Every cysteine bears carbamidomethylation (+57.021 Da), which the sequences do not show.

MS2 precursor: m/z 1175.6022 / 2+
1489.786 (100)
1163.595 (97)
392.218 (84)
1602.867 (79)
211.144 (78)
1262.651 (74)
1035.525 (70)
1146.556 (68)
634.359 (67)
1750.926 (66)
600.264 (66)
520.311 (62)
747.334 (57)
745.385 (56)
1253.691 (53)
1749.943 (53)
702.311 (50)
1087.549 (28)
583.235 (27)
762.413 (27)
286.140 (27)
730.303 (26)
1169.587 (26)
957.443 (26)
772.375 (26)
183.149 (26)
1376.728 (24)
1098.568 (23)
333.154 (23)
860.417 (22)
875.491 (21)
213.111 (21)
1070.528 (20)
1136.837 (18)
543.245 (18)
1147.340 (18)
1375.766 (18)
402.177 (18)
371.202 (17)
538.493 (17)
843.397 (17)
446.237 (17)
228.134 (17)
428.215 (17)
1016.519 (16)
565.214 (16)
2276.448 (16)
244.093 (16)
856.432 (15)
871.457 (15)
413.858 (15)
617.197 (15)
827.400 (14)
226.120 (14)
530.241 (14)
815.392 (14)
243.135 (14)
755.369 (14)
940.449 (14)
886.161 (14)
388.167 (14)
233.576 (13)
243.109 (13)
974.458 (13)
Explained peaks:
y3 +PLY: 392.218
y4 +K: 520.311
y5 +N: 634.359
y6 +Q: 762.413
y7 +I: 875.491
y8 +C: 1035.525
y9 +Q: 1163.595
y10 +V: 1262.651
y11 +L: 1375.766
y12 +N: 1489.786
y12(2+): 745.385
y13 +L: 1602.867
y14 +F: 1749.943
b3 +GDL: 286.140
b6 +ENA: 600.264
b7 +F: 747.334
b8 +L: 860.417
b9 +N: 974.458
b10 +L: 1087.549
y9-NH3: 1146.556
b6-NH3: 583.235
b7-NH3: 730.303
b8-NH3: 843.397
b9-NH3: 957.443
b10-NH3: 1070.528
b11-NH3: 1169.587
int. PL-CO: 183.149
int. PL: 211.144
int. LN: 228.134
int. QN: 243.109
int. LE: 243.135
int. EN: 244.093
int. NAF: 333.154
int. QNK: 371.202
int. VQC: 388.167
int. LENA: 428.215
int. NAFL: 446.237
int. QCIQ: 530.241
What it could be:
* GDLENAFLNLVQCIQNKPLY via the M+1 peak 90%
Chemical formula: C105H165N27O32S
Bond coverage: 13 of 19
Protein: Annexin A2 (ANXA2, P07355)
Species: Homo sapiens
Order taken from the database: G1-L3, E4-A6, P18-Y20

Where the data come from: The sample was taken from Homo sapiens. Sample details: material: lung tissue; clinical group: lung adenocarcinoma tumor; method: nanoLC-MS/MS, Q Exactive Plus, data-dependent, label-free. The fragments were produced by HCD.